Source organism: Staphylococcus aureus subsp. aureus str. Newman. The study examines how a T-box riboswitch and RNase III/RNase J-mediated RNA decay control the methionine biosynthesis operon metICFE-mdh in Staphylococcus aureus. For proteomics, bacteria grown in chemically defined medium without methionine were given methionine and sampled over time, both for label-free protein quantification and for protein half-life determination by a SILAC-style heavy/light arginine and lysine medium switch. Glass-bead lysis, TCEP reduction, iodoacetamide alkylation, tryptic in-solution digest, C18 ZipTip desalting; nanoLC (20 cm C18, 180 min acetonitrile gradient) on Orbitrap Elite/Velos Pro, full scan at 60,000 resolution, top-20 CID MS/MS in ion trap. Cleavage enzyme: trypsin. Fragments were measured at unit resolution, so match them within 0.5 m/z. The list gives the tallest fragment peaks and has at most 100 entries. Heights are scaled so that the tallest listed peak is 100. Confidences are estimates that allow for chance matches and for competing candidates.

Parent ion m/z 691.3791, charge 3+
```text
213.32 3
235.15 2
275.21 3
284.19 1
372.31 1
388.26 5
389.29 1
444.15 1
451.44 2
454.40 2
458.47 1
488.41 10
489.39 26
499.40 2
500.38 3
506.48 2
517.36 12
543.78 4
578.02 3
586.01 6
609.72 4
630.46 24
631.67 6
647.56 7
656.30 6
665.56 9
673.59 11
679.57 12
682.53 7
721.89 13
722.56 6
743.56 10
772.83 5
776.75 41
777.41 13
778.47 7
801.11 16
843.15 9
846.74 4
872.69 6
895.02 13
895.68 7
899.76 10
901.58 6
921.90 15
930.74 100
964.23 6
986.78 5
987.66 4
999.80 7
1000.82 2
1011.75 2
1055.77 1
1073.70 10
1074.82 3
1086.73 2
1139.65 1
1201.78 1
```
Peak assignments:
275.21  y_3 +GAK
388.26  y_4 +L
517.36  y_5 +E
630.46  y_6 +L
743.56  y_7 +L
986.78  y_9 +DQ
1073.70  y_10 +S
801.11  y_15^2
895.02  y_17^2 +ST
930.74  y_18^2 +A
213.32  b_2 +VI
1086.73  b_11
543.78  b_11^2
1201.78  b_12 +D
665.56  b_13^2 +Q
721.89  b_14^2 +L
843.15  b_16^2 +LE
899.76  b_17^2 +L
499.40  y_5-H2O
578.02  y_11-H2O^2
389.29  y_4 13C
987.66  y_9 13C
1074.82  y_10 13C
Putative peptide: VIASTGKQDVSDQLLELGAK, 99%
Modified residues: none; Calculated monoisotopic mass: 2071.1161 Da; Precursor error: -0.3 ppm; Explained intensity: 52%; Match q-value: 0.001; Species: Staphylococcus aureus; Stretches of unproven order: V1-I2, S4-T5, G6-V10, G18-K20